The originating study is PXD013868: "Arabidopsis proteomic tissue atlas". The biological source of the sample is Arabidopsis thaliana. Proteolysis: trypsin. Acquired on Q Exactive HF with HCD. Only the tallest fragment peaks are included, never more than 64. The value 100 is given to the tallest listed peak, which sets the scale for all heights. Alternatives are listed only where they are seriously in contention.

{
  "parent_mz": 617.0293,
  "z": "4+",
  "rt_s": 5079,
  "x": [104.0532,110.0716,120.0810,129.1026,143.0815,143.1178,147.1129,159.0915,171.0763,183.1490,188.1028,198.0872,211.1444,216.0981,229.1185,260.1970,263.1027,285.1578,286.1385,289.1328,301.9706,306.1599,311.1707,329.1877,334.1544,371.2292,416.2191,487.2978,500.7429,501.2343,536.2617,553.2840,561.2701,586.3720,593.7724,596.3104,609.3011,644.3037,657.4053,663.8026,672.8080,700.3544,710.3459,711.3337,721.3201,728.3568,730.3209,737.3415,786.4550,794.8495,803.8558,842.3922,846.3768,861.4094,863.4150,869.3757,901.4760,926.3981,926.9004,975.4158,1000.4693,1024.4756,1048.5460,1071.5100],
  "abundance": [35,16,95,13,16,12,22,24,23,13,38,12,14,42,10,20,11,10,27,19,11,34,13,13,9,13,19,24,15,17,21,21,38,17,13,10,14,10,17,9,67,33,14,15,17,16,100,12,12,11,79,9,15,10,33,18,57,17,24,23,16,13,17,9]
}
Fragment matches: 553.2840: y5, 700.3544: y6 +F, 863.4150: y7 +Y, 1000.4693: y8 +H, 500.7429: y8²⁺, 1071.5100: y9 +A, 536.2617: y9²⁺, 593.7724: y10²⁺ +D, 644.3037: y11²⁺ +T, 672.8080: y12²⁺ +G, 730.3209: y13²⁺ +D, 803.8558: y14²⁺ +F, 869.3757: y15²⁺ +M, 926.3981: y16²⁺ +N, 216.0981: b2 +NT, 501.2343: b5 +LDG, 728.3568: b7 +LN, 663.8026: y12-H2O²⁺, 721.3201: y13-H2O²⁺, 794.8495: y14-H2O²⁺, 198.0872: b2-H2O, 311.1707: b3-H2O, 596.3104: b6-H2O, 710.3459: b7-H2O, 711.3337: b7-NH3, 188.1028: a2, 229.1185: int(LD), 263.1027: int(FD), 285.1578: int(GLN), 286.1385: int(LDG), 104.0532: imm(M), 110.0716: imm(H), 120.0810: imm(F), 926.9004: y16²⁺+i
Ranked matches:
1) NTLDGLNMFDGTDAHYFHSGPR: 0.99
Formula: C107H153N31O35S
Calculated monoisotopic mass: 2464.0866 Da
Mass error: +0.6 ppm
Cleavages seen: 14 of 21
Precursor neutral mass: 2464.088 Da
Stretches of unproven order: N1-T2, L3-G5, H18-R22
Likely co-fragmented peptide: WFDEAVAAGLR, charge 2, m/z 617.81; its peaks: 334.1544: b2, 487.2978: y5, 657.4053: y7, 901.4760: y9, 1048.5460: y10